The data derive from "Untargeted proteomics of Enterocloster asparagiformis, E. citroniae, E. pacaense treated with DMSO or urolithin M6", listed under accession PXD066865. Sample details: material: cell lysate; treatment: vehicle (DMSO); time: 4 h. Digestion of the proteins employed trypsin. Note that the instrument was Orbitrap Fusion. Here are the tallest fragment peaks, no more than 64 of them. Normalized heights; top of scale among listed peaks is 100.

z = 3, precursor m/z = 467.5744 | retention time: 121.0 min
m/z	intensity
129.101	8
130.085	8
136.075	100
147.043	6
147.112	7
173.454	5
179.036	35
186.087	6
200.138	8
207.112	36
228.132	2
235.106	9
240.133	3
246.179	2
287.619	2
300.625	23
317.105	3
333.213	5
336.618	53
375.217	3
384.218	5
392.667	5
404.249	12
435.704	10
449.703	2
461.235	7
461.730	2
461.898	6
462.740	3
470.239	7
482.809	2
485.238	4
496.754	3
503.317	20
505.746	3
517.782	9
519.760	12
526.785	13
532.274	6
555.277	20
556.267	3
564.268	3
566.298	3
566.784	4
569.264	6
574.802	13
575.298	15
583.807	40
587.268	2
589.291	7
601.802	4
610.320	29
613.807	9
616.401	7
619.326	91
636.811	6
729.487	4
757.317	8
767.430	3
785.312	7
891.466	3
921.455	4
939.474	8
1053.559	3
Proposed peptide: YANIGDIIVASVK and a calcium ion in place of two protons (+37.947 Da), position not fixed by the fragments
Confidence: 90%
Assigned peaks: 129.101: y1-H2O; 130.085: y1-NH3; 136.075: immonium Y; 147.112: y1; 186.087: int(AN); 200.138: int(NI-CO); 207.112: a2; 228.132: int(NI); 235.106: b2; 246.179: y2; 333.213: y3; 404.249: y4; 461.235: y9-H2O++; 461.730: y9-NH3++; 461.898: parent-NH3+++; 470.239: y9++; 503.317: y5; 517.782: y10-H2O++; 526.785: y10++; 574.802: y11-H2O++; 575.298: y11-NH3++; 583.807: y11++; 610.320: y12-H2O++; 616.401: y6; 619.326: y12++; 729.487: y7; 757.317: a7; 785.312: b7; 939.474: y9